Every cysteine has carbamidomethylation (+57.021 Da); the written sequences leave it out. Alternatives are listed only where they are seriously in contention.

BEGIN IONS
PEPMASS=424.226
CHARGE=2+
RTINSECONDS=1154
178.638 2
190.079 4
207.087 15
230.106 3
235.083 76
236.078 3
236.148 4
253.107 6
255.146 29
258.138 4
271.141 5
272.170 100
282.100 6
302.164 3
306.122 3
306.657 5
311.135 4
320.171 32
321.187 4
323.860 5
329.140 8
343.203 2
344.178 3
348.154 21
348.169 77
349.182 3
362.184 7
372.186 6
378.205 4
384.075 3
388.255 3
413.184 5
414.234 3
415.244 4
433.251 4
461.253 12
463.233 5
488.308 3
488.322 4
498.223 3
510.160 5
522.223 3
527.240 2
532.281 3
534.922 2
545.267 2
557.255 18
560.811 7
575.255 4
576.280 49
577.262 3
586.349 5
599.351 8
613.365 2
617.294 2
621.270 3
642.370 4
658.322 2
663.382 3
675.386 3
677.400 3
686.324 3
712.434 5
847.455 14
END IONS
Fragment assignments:
ion	m/z
y2 +PR	272.170
y5 +LID	613.365
b2 +D[Dehydrated]H	235.083
b3 +L	348.169
b4 +I	461.253
b5 +D	576.280
y2-NH3	255.146
a2	207.087
a3	320.171
Ranked matches:
1. D[Dehydrated]HLIDPR (confidence 70%)

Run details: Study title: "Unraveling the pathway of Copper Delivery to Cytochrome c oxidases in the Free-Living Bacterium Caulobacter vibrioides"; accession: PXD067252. The sample is from Caulobacter vibrioides NA1000. Sample conditions: strain: NA1000; material: whole cells. The proteins had been digested by trypsin. Note that the instrument was timsTOF Pro.